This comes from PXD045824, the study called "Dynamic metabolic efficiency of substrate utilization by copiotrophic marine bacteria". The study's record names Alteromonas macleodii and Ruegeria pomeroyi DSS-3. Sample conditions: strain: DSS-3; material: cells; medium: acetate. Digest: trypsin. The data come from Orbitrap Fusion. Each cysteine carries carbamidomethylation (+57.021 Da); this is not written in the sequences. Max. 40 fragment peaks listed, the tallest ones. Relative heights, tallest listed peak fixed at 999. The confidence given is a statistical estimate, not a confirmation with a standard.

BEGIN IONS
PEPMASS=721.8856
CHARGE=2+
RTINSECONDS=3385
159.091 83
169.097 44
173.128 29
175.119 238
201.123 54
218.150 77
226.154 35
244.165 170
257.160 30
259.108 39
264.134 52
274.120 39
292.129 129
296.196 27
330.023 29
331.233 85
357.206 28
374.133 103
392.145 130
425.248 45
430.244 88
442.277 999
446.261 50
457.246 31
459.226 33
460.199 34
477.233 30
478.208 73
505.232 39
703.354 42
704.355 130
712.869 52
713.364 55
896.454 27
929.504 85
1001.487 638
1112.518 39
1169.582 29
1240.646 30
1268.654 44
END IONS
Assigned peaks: 175.119 = y1 +R, 442.277 = y4 +PAV, 357.206 = y6^2+ +RD, 457.246 = y8^2+ +AE, 201.123 = b2 +VT, 1001.487 = b9, 1169.582 = b11 +PA, 1268.654 = b12 +V, 257.160 = y2-NH3, 425.248 = y4-NH3, 896.454 = y8-NH3, 296.196 = b3-H2O, 173.128 = a2, 1240.646 = a12, 713.364 = prec-NH3^2+, 169.097 = PA internal
Call: VTLSEAERDPAVR, very high, 99%
Precursor error: +2.9 ppm
Explained intensity: 59%
Bond coverage: 6 of 12
From protein: histidine kinase (SPO1947, Q5LS23)
Position in protein: 259-271
Species: Ruegeria pomeroyi
Residues whose order the peaks leave open: V1-T2, L3-E5, A6-E7, R8-D9, P10-A11